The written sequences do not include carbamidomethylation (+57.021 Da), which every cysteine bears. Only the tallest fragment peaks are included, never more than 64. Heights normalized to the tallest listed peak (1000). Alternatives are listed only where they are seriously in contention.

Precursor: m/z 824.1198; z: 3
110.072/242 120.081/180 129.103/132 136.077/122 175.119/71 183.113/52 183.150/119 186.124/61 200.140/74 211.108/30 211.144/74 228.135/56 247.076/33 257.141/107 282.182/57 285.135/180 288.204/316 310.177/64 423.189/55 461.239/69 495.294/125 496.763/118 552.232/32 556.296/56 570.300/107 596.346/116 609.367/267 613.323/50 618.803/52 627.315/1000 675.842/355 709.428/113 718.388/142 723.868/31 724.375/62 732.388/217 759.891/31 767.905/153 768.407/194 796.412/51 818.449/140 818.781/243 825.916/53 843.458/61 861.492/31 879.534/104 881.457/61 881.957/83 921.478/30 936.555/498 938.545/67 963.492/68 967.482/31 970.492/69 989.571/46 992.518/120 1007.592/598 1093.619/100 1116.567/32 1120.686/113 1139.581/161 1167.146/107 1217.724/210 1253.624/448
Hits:
1. HFGLRFYAFNPLAGGLLTGKYK (prob. 99%)
Modifications: none | Monoisotopic mass: 2469.3321 Da | Error: +2.2 ppm | Explained intensity: 84% | Species: Homo sapiens | Precursor neutral mass: 2469.338 Da | Residues whose order the peaks leave open: G3-Y7, G15-L16, G19-K20, Y21-K22
Annotated peaks:
mz,ion
310.177,y2
495.294,y4
596.346,y5
709.428,y6
879.534,y8
936.555,y9
1007.592,y10
1120.686,y11
1217.724,y12
609.367,y12^2
1093.619,y20^2
1167.146,y21^2
285.135,b2
921.478,b7
461.239,b7^2
992.518,b8
496.763,b8^2
1139.581,b9
570.300,b9^2
1253.624,b10
627.315,b10^2
675.842,b11^2
732.388,b12^2
767.905,b13^2
796.412,b14^2
881.457,b16^2
129.103,y1-H2O
989.571,y10-H2O
618.803,b10-NH3^2
723.868,b12-NH3^2
257.141,a2
818.449,precursor-NH3^3
183.150,internal PL-CO
186.124,internal GK
211.144,internal PL
228.135,internal GGL
282.182,internal PLA
110.072,immonium H
120.081,immonium F
136.077,immonium Y
768.407,b13^2 isotope
818.781,precursor-NH3^3 isotope
881.957,b16^2 isotope

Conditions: Sample species: Homo sapiens. Digestion enzyme: trypsin. The method of fragmentation was HCD.